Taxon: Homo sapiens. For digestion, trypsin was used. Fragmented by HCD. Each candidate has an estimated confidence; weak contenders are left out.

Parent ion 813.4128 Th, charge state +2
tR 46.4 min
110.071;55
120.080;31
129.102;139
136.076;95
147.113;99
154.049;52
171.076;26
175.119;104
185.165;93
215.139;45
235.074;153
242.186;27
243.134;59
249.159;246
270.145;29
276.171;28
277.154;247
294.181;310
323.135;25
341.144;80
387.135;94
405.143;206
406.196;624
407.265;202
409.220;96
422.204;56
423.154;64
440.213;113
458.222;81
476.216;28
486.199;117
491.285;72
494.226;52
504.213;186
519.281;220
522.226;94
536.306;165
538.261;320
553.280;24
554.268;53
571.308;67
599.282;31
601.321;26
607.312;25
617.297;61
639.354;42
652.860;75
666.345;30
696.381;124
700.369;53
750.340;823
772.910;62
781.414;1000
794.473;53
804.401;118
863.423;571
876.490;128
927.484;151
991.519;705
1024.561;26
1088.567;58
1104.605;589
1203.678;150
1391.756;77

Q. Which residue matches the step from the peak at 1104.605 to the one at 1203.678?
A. The difference is 99.073, which corresponds to valine (V), residue mass 99.068.

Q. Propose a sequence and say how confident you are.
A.
#1 SM(ox)STVIKLPDESFR (prob. 99%)

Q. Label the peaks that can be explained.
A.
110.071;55 [none]
120.080;31 [imm. F]
129.102;139 [none]
136.076;95 [none]
147.113;99 [none]
154.049;52 [none]
171.076;26 [b2-CH4SO]
175.119;104 [y1]
185.165;93 [none]
215.139;45 [none]
235.074;153 [b2]
242.186;27 [IK internal]
243.134;59 [none]
249.159;246 [none]
270.145;29 [none]
276.171;28 [none]
277.154;247 [none]
294.181;310 [none]
323.135;25 [none]
341.144;80 [none]
387.135;94 [none]
405.143;206 [b4-H2O]
406.196;624 [none]
407.265;202 [none]
409.220;96 [y3]
422.204;56 [none]
423.154;64 [b4]
440.213;113 [none]
458.222;81 [b5-CH4SO]
476.216;28 [none]
486.199;117 [none]
491.285;72 [none]
494.226;52 [a5]
504.213;186 [b5-H2O]
519.281;220 [none]
522.226;94 [b5]
536.306;165 [none]
538.261;320 [y4]
553.280;24 [none]
554.268;53 [none]
571.308;67 [b6-CH4SO]
599.282;31 [none]
601.321;26 [none]
607.312;25 [none]
617.297;61 [b6-H2O]
639.354;42 [none]
652.860;75 [y11++]
666.345;30 [none]
696.381;124 [y12++]
700.369;53 [none]
750.340;823 [y6]
772.910;62 [none]
781.414;1000 [prec-CH4SO++]
794.473;53 [none]
804.401;118 [prec-H2O++]
863.423;571 [y7]
876.490;128 [b8]
927.484;151 [none]
991.519;705 [y8]
1024.561;26 [b10-CH4SO]
1088.567;58 [b10]
1104.605;589 [y9]
1203.678;150 [y10]
1391.756;77 [y12]

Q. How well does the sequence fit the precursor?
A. The m/z calculates to 813.4138, so the error is -1.2 ppm.

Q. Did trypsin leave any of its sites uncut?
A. 1 missed: after K7.